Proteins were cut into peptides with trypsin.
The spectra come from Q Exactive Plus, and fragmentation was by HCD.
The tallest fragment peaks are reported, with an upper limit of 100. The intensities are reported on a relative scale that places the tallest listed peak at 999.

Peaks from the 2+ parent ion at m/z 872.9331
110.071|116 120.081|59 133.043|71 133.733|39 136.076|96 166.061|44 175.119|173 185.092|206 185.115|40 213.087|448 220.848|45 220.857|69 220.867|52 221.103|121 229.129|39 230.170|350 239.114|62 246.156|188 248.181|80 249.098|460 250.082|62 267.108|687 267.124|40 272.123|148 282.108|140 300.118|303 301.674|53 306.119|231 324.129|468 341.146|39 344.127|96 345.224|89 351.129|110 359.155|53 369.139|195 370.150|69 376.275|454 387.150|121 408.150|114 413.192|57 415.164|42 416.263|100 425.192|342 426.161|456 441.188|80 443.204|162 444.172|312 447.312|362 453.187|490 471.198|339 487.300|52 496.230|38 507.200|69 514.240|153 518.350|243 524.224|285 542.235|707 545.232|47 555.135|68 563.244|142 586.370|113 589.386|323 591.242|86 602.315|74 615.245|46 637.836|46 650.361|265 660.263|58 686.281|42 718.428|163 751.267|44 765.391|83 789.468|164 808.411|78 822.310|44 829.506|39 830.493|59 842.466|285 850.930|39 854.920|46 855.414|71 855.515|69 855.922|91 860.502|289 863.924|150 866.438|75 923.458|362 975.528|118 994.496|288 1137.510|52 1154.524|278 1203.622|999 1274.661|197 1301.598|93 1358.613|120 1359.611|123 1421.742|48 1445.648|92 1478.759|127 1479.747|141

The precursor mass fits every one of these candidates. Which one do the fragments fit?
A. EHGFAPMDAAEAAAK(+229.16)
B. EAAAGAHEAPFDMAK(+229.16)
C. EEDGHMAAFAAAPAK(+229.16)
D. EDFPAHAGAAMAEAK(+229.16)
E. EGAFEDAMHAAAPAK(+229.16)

The answer is A. Matched b and y ions: 18 for A, 6 for B, 3 for C, 3 for D and 3 for E.

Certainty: very strong, 99%
Annotation: 376.28 (y1), 447.31 (y2), 518.35 (y3), 589.39 (y4), 718.43 (y5), 789.47 (y6), 860.50 (y7), 975.53 (y8), 1203.62 (y10), 602.32 (y10^2), 1274.66 (y11), 637.84 (y11^2), 1478.76 (y13), 808.41 (y14^2), 267.11 (b2), 324.13 (b3), 471.20 (b4), 542.24 (b5), 249.10 (b2-18), 306.12 (b3-18), 453.19 (b4-18), 524.22 (b5-18), 239.11 (a2), 443.20 (a4), 514.24 (a5), 863.92 (precursor-18^2), 272.12 (AAE internal), 344.13 (PMD internal), 387.15 (DAAE internal), 413.19 (HGFA internal), 415.16 (APMD internal), 615.25 (PMDAAE internal), 110.07 (immonium H), 120.08 (immonium F), 230.17 (intact tag)